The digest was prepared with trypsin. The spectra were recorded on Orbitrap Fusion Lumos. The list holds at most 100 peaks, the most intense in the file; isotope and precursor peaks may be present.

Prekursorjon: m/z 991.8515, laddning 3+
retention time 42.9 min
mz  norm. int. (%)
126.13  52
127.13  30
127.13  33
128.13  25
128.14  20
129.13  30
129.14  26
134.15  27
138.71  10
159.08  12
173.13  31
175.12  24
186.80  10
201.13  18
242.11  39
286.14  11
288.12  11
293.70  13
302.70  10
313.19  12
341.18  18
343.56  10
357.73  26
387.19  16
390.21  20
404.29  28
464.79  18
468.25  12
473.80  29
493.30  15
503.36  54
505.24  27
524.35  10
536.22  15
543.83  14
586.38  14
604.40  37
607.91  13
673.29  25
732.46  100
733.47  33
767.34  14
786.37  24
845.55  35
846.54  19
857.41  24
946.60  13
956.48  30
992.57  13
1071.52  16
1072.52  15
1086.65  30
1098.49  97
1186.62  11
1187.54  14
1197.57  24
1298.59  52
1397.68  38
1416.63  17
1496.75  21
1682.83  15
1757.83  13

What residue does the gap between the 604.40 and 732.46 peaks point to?
Gap 128.06: glutamine (Q), residue mass 128.06.

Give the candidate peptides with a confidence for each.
{"(tmtpro)-VVTQLTGTLPSGVTEDDVALHC(cam)NSR": 0.99}

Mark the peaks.
732.46 → b4
503.36 → b2
126.13 → reporter ion
242.11 → int. PSG
604.40 → b3
845.55 → b5
733.47 → b4 13C
127.13 → reporter ion
173.13 → int. VT-CO
1086.65 → b8-H2O
129.13 → reporter ion
127.13 → reporter ion
956.48 → y8
404.29 → b1
134.15 → reporter ion
129.14 → reporter ion
128.13 → reporter ion
673.29 → y5
786.37 → y6
857.41 → y7
175.12 → y1
128.14 → reporter ion
341.18 → int. PSGV
201.13 → int. VT
1416.63 → y12
1071.52 → y9
387.19 → int. GVTE
1072.52 → y9 13C
536.22 → y4
586.38 → b3-H2O
946.60 → b6
159.08 → int. TG

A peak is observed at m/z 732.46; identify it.
The identity of the m/z 732.46 peak is b4: the first 4 residues (VVTQ), charge 1+.

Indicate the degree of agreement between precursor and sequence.
Taking 991.8472 as the calculated m/z, the error equals +4.3 ppm.